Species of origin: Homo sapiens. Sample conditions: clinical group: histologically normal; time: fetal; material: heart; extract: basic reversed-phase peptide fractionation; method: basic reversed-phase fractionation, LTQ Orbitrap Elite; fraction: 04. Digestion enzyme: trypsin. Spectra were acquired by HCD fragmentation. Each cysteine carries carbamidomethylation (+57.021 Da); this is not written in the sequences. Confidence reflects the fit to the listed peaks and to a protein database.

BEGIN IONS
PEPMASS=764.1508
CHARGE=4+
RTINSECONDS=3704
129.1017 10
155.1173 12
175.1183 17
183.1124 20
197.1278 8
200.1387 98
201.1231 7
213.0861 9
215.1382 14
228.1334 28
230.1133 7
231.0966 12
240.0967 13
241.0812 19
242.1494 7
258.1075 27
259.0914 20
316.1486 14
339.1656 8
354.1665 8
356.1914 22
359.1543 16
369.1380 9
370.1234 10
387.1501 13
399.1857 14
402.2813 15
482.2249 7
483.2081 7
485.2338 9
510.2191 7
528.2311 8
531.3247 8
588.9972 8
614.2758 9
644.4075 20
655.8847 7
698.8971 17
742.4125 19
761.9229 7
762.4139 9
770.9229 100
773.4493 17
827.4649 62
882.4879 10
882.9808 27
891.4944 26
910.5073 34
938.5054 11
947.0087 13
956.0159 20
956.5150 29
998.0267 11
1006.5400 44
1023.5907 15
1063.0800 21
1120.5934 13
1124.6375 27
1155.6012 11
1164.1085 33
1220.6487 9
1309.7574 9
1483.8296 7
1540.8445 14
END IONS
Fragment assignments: y1 = 175.1183, internal IS-H2O = 183.1124, internal LT-H2O = 197.1278, a2 = 200.1387, internal IS = 201.1231, internal TE-H2O = 213.0861, internal LT = 215.1382, b2 = 228.1334, internal QE-CO = 230.1133, internal TE = 231.0966, internal QE-H2O = 240.0967, internal EE-H2O = 241.0812, internal LQ = 242.1494, internal QE = 258.1075, internal EE = 259.0914, internal ISD = 316.1486, b3-NH3 = 339.1656, b3 = 356.1914, internal TEQ = 359.1543, internal QEE-H2O = 369.1380, internal QEE = 387.1501, y3 = 402.2813, b4 = 485.2338, y4 = 531.3247, b5 = 614.2758, y5 = 644.4075, y12++ = 698.8971, y13++ = 742.4125, y14-H2O++ = 761.9229, y14-NH3++ = 762.4139, y14++ = 770.9229, y6 = 773.4493, y15++ = 827.4649, y16-H2O++ = 882.4879, y16-NH3++ = 882.9808, y16++ = 891.4944, y7 = 910.5073, y17-H2O++ = 947.0087, y17++ = 956.0159, y17++ isotope = 956.5150, y18-NH3++ = 998.0267, y18++ = 1006.5400, y8 = 1023.5907, y19++ = 1063.0800, y20++ = 1120.5934, y9 = 1124.6375, y21-NH3++ = 1155.6012, y21++ = 1164.1085, y22++ = 1220.6487, y11 = 1309.7574, y13 = 1483.8296, y14 = 1540.8445
Top hit: NLQEEISDLTEQLGSSGKTIHELEKVR
Conf.: 99%
Error: +2.1 ppm; Intensity explained: 91%; Bond coverage: 23 of 26; Species: Homo sapiens; Observed mass: 3052.574 Da